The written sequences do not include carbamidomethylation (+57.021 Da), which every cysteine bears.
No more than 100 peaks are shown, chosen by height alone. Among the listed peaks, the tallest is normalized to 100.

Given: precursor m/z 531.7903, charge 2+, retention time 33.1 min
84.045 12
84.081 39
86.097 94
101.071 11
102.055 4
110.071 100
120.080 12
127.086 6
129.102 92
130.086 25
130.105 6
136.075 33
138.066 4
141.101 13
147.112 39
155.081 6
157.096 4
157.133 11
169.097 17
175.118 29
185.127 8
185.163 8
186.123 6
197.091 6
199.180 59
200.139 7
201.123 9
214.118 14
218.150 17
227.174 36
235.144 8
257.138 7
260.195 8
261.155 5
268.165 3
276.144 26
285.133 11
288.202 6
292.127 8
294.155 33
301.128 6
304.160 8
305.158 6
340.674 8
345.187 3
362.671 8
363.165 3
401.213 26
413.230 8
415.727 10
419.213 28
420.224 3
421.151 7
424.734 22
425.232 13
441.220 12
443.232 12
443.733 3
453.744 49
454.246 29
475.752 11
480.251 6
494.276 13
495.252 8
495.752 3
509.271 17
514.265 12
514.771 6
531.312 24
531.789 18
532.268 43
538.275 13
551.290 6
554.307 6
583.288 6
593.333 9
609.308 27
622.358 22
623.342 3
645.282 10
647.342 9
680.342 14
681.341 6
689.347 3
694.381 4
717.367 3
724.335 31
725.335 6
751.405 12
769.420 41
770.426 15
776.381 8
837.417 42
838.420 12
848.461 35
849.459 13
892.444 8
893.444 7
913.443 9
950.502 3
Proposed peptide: GVHFIYQAK (prob. 0.99)
PTMs: none
Matched intensity: 49%
Cleavages seen: 7 of 8
Order not fixed by the main ion series: G1-V2
Matched peaks: immonium Q-NH3 84.045, immonium K-NH3 84.081, immonium L/I 86.097, immonium Q 101.071, immonium H 110.071, immonium F 120.080, a2+ 129.102, y1-NH3+ 130.086, a2+ M+1 130.105, immonium Y 136.075, y1+ 147.112, b2+ 157.096, y2-H2O+ 200.139, y2-NH3+ 201.123, y2+ 218.150, int(HF-CO) 257.138, b3-H2O+ 276.144, int(HF) 285.133, int(YQ) 292.127, b3+ 294.155, int(YQA) 363.165, a4+ 413.230, b4+ 441.220, y7++ 453.744, y7++ M+1 454.246, y4+ 509.271, prec++ 531.789, b5+ 554.307, y5+ 622.358, b6+ 717.367, y6+ 769.420, y6+ M+1 770.426

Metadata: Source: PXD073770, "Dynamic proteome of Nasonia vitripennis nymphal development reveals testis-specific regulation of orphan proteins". Sample species: Nasonia vitripennis. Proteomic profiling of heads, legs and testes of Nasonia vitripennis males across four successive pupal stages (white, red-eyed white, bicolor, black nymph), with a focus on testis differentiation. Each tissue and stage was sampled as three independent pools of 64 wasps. Digestion protease: trypsin. What were the spectra measured on? Q Exactive HF.